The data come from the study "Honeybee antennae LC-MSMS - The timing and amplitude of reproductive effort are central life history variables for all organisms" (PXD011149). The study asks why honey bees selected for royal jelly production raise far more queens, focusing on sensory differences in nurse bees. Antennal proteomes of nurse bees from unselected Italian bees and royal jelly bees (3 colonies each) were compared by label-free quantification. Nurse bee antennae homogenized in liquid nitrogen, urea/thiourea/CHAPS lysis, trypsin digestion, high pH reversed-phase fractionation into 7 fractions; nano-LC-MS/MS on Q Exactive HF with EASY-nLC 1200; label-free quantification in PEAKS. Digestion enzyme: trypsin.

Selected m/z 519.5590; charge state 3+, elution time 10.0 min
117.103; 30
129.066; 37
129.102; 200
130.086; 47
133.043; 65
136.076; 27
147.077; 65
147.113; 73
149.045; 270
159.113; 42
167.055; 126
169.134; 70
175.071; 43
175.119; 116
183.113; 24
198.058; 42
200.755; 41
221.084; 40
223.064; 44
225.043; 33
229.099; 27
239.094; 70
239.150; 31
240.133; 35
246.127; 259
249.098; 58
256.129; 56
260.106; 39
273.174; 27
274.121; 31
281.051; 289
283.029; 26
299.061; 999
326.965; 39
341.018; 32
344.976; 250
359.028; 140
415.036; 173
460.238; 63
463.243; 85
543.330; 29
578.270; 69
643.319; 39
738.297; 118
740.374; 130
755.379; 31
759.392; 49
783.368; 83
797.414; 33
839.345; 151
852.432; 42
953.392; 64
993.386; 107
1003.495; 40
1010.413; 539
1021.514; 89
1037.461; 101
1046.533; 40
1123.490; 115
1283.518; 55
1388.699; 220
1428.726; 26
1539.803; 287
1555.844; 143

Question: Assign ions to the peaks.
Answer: 175.119 [y1 +R], 463.243 [y3 +C[Carbamidomethyl]K], 578.270 [y4 +D], 738.297 [y5 +C[Carbamidomethyl]], 839.345 [y6 +T], 953.392 [y7 +N], 1010.413 [y8 +G], 1123.490 [y9 +I], 1283.518 [y10 +C[Carbamidomethyl]], 175.071 [b2 +SS], 993.386 [y8-NH3], 256.129 [b3-H2O], 147.077 [a2], 133.043 [imm. C(cam)]

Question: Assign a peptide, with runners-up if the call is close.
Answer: SSVC[Carbamidomethyl]IGNTC[Carbamidomethyl]DC[Carbamidomethyl]KR (0.99)

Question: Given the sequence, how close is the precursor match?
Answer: Calculated m/z: 519.5587; error: +0.7 ppm.

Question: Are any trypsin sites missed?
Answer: 1, located after K12.